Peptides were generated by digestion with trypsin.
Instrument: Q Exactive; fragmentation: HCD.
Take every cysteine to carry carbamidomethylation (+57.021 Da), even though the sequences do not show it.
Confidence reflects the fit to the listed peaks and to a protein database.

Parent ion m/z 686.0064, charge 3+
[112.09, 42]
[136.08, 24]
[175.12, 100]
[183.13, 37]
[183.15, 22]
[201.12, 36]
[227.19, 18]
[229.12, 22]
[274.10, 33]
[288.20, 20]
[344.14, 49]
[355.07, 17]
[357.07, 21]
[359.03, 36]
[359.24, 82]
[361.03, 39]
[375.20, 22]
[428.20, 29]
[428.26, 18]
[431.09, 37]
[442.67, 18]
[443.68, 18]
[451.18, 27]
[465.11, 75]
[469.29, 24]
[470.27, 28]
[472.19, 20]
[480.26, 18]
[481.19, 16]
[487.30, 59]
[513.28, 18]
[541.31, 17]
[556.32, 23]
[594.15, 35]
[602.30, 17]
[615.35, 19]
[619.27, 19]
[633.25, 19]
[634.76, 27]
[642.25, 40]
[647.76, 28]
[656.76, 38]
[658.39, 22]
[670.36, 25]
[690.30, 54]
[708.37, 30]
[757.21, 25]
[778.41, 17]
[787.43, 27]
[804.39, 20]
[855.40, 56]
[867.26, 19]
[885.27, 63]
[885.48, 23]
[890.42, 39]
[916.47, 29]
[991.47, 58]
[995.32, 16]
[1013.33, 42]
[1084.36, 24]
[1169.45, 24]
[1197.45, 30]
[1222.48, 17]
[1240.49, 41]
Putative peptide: SAIHAVEM[Oxidation]PLTSLAEDAER - near certain
Chemical formula: C86H142N24O32S | Intensity explained: 23% | Backbone bonds with an ion: 9 of 18 | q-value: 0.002 | Observed mass: 2054.997 Da | Residues the ladder does not order: S1-A5, V6-E7, P9-L10, S12-L13, E15-D16, A17-E18
Peaks accounted for: 112.09 is Imm-R-NH3; 175.12 is y1; 375.20 is y3; 428.20 is b8++; 480.26 is b5; 619.27 is y5; 690.30 is y6; 708.37 is b7; 855.40 is b8; 890.42 is y8; 991.47 is y9